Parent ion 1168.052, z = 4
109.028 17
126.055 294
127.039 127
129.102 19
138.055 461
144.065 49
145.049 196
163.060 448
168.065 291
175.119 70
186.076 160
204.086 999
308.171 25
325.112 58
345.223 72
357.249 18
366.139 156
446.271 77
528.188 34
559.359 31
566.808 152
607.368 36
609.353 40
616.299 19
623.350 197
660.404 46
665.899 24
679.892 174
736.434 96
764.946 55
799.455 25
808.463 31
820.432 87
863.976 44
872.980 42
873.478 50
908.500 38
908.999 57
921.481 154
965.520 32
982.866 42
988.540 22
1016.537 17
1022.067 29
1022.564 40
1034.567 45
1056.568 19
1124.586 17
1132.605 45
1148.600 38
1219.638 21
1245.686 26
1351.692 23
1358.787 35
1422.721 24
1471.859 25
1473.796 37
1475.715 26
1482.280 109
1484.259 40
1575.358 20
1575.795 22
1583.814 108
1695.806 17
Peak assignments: no assignments
Peptide call: no confident match
Measured neutral mass: 4668.179 Da

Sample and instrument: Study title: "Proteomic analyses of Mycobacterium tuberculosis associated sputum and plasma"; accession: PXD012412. Species listed for the study: Mycobacterium tuberculosis and Homo sapiens. The sample: extract: FASP tryptic digest. The peptides result from digestion with trypsin. Instrument = Q Exactive; fragmentation = HCD.